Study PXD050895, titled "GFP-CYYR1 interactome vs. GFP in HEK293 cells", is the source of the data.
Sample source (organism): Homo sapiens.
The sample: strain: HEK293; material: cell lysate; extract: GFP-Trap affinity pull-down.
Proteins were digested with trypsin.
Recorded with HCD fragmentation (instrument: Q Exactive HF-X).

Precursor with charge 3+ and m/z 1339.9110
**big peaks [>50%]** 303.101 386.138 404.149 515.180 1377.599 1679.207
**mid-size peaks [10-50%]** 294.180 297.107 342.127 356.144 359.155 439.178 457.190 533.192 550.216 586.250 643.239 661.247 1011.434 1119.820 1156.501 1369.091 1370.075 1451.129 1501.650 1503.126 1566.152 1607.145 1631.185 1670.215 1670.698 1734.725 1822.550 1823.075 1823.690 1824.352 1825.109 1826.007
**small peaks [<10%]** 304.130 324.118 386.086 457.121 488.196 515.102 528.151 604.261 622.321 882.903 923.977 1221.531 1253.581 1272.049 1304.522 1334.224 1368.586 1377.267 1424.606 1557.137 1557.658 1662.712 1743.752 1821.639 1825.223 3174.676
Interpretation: [+42.0106]-METEQPEETFPNTETNGEFGKRPAEDMEEEQAFK
Confidence in the match: 0.90
Molecular formula: C170H253N43O66S2
Precursor mass error: -2.3 ppm
Backbone bonds with an ion: 14 of 33
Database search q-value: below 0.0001
Protein match: Heterogeneous nuclear ribonucleoprotein K (HNRNPK, P61978)
Protein's organism: Homo sapiens
Stretches of unproven order: M1-E2, P6-E7, P11-N12, E14-F19, G20-D26, M27-E29, E30-A32, F33-K34
Matched peaks:
- 294.180: y2
- 303.101: b2
- 356.144: int PEE
- 359.155: int TEQ
- 386.138: b3-18
- 404.149: b3
- 457.190: int PEET
- 488.196: int ETEQ
- 515.180: b4-18
- 533.192: b4
- 622.321: y5
- 643.239: b5-18
- 661.247: b5
- 882.903: y15^2
- 1011.434: y8
- 1221.531: y21^2
- 1272.049: y22^2
- 1334.224: prec-17^3
- 1368.586: y24-18^2
- 1369.091: y24-17^2
- 1377.599: y24^2
- 1451.129: y25^2
- 1501.650: y26^2
- 1557.658: y27-17^2
- 1566.152: y27^2
- 1670.215: y29-18^2
- 1670.698: y29-17^2
- 1679.207: y29^2
- 1734.725: y30-17^2